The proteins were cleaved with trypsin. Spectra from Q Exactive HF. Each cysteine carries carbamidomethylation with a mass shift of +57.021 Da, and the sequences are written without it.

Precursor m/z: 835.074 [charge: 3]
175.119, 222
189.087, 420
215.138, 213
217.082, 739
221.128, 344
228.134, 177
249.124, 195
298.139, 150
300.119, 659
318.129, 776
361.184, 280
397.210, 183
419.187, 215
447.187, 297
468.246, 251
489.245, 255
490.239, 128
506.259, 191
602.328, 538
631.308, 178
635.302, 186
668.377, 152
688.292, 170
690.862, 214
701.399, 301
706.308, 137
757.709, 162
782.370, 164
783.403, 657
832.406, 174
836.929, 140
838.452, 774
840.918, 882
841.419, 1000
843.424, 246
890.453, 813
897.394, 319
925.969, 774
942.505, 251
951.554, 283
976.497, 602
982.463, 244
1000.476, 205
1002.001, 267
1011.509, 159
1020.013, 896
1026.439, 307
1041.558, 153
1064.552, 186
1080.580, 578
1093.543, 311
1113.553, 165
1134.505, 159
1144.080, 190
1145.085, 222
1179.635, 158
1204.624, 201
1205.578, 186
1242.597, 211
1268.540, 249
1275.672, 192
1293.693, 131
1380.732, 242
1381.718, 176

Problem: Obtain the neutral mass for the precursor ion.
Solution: The m/z less the proton mass (1.00728), all multiplied by 3, is 2502.200 Da.

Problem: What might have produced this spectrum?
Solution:
  SETFSTAVDGQSNVEIHVLQGER (prob. 0.99)

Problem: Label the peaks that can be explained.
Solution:
  175.119 y1
  189.087 a2
  217.082 b2
  221.128 internal TF-28
  249.124 internal TF
  300.119 b3-18
  318.129 b3
  361.184 y3
  447.187 b4-18
  489.245 y4
  602.328 y5
  690.862 y12(2+)
  701.399 y6
  706.308 b7-18
  783.403 y14(2+)
  832.406 y15-17(2+)
  838.452 y7
  840.918 y15(2+)
  841.419 y15(2+) M+1
  890.453 y16(2+)
  925.969 y17(2+)
  951.554 y8
  976.497 y18(2+)
  1011.509 y19-17(2+)
  1020.013 y19(2+)
  1080.580 y9
  1093.543 y20(2+)
  1144.080 y21(2+)
  1179.635 y10
  1275.672 y11-18
  1293.693 y11
  1380.732 y12

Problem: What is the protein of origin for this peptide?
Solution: Chaperone protein DnaK2 (dnaK2, P22358), residues 418 to 440.

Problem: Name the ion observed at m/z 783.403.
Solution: The peak at m/z 783.403 belongs to y14(2+), i.e. the last 14 residues (GQSNVEIHVLQGER), charge 2+.

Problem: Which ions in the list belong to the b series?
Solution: b2 and b3.

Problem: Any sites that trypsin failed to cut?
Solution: It has none.